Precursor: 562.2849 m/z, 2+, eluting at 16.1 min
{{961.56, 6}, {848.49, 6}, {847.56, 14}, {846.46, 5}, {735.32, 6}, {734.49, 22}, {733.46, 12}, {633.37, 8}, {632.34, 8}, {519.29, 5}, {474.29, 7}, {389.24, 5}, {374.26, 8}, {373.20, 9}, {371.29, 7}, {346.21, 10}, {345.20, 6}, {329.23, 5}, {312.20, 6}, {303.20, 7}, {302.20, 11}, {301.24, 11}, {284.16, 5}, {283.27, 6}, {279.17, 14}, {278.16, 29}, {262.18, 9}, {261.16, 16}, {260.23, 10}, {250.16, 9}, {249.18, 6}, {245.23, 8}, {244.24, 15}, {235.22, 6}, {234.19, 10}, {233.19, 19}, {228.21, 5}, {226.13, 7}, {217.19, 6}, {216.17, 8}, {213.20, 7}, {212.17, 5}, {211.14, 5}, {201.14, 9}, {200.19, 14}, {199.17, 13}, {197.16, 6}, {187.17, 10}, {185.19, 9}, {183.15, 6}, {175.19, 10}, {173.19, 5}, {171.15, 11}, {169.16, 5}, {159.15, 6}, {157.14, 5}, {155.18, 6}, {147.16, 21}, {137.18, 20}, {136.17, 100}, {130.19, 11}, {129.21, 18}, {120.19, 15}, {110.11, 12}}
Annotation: 147.16 -> y1; 389.24 -> y3; 632.34 -> y5; 733.46 -> y6; 278.16 -> b2; 129.21 -> y1-H2O; 371.29 -> y3-H2O; 261.16 -> b2-NH3; 373.20 -> b3-H2O; 474.29 -> b4-H2O; 250.16 -> a2; 260.23 -> y2 or b2-H2O
Rank 1: YNITNEELK
ID confidence: secure
PTMs: none
Theoretical neutral mass: 1122.5557 Da
Error: -0.4 ppm
Share of listed intensity explained: 21%
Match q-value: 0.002
Taxon: Apis mellifera
Termini: one end was not made by the enzyme
Order taken from the database: Y1-N2, N5-E6, E7-L8

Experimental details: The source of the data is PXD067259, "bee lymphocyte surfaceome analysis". Biological source: Apis mellifera. The sample: material: hemocytes; extract: cell-surface tryptic shaving peptides. The digest was prepared with trypsin. Acquisition details: instrument Orbitrap Exploris 240, fragmentation HCD. Low-resolution MS/MS; allow 0.5 m/z on fragment masses.